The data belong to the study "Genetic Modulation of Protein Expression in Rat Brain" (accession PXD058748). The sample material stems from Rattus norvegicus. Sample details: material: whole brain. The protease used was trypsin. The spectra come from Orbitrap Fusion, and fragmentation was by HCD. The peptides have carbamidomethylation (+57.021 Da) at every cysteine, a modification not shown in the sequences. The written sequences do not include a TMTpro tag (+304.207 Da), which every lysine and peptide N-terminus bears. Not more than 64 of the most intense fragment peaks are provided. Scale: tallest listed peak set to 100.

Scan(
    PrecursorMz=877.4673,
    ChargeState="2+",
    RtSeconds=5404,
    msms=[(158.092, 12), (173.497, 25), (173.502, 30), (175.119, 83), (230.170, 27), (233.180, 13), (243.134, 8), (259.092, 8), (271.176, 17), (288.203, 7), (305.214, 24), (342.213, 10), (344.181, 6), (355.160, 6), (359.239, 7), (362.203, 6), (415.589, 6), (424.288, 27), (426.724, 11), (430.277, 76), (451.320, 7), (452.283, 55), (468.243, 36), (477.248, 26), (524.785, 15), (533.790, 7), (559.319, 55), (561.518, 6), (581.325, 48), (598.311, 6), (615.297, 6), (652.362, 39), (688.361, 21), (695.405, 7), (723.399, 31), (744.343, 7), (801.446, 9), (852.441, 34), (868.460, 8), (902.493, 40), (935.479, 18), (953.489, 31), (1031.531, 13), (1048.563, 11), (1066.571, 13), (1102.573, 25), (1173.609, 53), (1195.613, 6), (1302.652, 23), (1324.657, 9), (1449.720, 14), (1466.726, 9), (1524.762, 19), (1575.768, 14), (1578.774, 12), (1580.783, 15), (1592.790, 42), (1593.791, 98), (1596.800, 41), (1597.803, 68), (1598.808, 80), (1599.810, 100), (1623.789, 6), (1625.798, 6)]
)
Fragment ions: y1 +R = 175.119 | y2 +L = 288.203 | y3 +A = 359.239 | y4 +A = 430.277 | y5 +E = 559.319 | y6 +E = 688.361 | y7 +L = 801.446 | y8 +T = 902.493 | y9 +E = 1031.531 | y10 +A = 1102.573 | y11 +A = 1173.609 | y12 +E = 1302.652 | b1 +F = 452.283 | b2 +E = 581.325 | b3 +A = 652.362 | b4 +A = 723.399 | b5 +E = 852.441 | b6 +T = 953.489 | b7 +L = 1066.571 | b8 +E = 1195.613 | b9 +E = 1324.657 | b11 +AA = 1466.726 | y1-NH3 = 158.092 | y2-NH3 = 271.176 | y3-NH3 = 342.213 | b6-H2O = 935.479 | b7-H2O = 1048.563 | a1 = 424.288 | a4 = 695.405 | parent-H2O 2+ = 868.460 | int. LE = 243.134 | int. EE = 259.092 | int. ETL = 344.181 | intact tag = 305.214
Possible identities:
  FEAAETLEEAALR (confidence 99%)
Modified residues: only the fixed ones | Formula: C71[13C]7H125N17[15N]2O26 | Theoretical neutral mass: 1752.9219 Da | Precursor mass error: -1.0 ppm | Share of listed intensity explained: 53% | Precursor neutral mass: 1752.920 Da | Stretches of unproven order: none